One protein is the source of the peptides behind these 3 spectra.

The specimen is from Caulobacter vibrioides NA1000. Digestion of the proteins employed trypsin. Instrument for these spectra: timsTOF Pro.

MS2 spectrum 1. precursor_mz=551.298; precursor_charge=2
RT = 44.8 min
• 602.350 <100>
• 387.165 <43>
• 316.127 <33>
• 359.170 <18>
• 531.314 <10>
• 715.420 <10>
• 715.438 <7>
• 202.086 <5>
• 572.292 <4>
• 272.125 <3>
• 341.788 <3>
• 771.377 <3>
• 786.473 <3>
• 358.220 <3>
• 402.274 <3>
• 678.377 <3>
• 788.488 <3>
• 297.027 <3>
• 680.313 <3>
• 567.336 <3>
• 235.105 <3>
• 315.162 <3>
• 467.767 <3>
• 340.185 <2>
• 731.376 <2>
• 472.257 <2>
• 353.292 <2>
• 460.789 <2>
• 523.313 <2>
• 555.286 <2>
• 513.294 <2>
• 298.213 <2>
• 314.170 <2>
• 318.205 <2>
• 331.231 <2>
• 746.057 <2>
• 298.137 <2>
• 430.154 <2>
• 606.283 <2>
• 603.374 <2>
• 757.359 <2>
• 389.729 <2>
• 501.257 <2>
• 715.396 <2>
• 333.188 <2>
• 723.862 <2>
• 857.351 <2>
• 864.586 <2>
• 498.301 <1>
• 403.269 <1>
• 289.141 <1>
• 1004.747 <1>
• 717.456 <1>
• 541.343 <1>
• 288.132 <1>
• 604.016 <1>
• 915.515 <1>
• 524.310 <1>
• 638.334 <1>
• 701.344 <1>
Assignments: 331.23 is y_3 +LAK, 402.27 is y_4 +A, 531.31 is y_5 +E, 602.35 is y_6 +A, 715.44 is y_7 +I, 358.22 is y_7 2+, 786.47 is y_8 +A, 316.13 is b_3 +[Gln->pyro-Glu]-QGF, 387.17 is b_4 +A, 771.38 is b_8, 513.29 is y_5-H2O, 915.52 is y_9-H2O, 288.13 is a_3, 359.17 is a_4, 272.13 is internal AEA, 314.17 is internal IAE
First choice: [Gln->pyro-Glu]-QGFAIAEALAK
Match confidence: 0.99

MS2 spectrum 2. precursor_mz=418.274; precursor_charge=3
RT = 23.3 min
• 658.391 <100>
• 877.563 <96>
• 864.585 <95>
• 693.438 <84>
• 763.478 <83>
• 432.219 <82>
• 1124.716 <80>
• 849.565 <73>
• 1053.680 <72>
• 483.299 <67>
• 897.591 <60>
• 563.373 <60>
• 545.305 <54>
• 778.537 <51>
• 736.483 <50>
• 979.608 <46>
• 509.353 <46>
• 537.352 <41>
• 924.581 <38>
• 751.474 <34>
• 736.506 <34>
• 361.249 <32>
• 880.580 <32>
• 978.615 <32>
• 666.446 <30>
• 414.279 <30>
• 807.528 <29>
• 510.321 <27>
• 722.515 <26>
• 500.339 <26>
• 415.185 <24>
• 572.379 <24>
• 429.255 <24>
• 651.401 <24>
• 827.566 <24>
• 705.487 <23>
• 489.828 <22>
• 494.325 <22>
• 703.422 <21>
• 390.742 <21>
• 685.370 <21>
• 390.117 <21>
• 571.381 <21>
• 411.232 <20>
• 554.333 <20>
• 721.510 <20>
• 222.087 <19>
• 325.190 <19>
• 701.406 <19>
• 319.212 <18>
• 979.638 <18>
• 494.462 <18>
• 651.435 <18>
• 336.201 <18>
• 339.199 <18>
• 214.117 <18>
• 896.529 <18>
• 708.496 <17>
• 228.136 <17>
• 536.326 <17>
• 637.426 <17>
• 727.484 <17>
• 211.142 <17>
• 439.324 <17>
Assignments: 361.25 is y_3 +LTK, 571.38 is y_5 +PI, 727.48 is y_6 +R, 897.59 is y_8 +AV, 1053.68 is y_10 +GV, 1124.72 is y_11 +A, 979.64 is y_9-NH3, 489.83 is y_9-H2O 2+, 494.33 is b_10-H2O 2+
First choice: KAGVAVRPILTK
Match confidence: 0.99

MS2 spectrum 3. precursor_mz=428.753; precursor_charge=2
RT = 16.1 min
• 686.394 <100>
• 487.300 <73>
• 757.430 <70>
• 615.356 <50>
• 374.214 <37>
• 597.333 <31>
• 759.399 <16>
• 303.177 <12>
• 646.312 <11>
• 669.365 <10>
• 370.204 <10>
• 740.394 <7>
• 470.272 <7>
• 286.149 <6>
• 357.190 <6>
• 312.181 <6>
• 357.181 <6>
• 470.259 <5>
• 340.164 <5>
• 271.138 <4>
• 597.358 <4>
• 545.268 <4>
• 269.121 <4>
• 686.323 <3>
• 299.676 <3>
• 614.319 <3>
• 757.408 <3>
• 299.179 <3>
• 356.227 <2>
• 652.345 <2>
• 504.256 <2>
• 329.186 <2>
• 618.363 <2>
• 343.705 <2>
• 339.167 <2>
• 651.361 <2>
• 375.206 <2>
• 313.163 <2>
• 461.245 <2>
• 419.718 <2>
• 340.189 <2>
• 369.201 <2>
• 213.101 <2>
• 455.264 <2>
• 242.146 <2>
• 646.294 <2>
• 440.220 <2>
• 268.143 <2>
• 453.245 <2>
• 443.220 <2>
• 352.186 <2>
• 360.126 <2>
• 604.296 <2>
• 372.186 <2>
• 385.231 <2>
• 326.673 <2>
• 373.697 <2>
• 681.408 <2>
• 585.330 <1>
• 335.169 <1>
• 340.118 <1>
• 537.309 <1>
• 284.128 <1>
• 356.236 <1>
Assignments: 303.18 is y_2 +QR, 374.21 is y_3 +A, 487.30 is y_4 +I, 615.36 is y_5 +Q, 686.39 is y_6 +A, 757.43 is y_7 +A, 370.20 is b_4, 286.15 is y_2-NH3, 357.19 is y_3-NH3, 470.27 is y_4-NH3, 669.37 is y_6-NH3, 271.14 is internal AAQ
First choice: VAAQIAQR
Match confidence: 0.99

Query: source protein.
Coenzyme A biosynthesis bifunctional protein CoaBC (coaBC, A0A0H3CEG5).

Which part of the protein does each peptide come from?
KAGVAVRPILTK (28-39), QGFAIAEALAK (216-226), VAAQIAQR (385-392).

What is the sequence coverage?
covered=31; length=398 residues; coverage=8%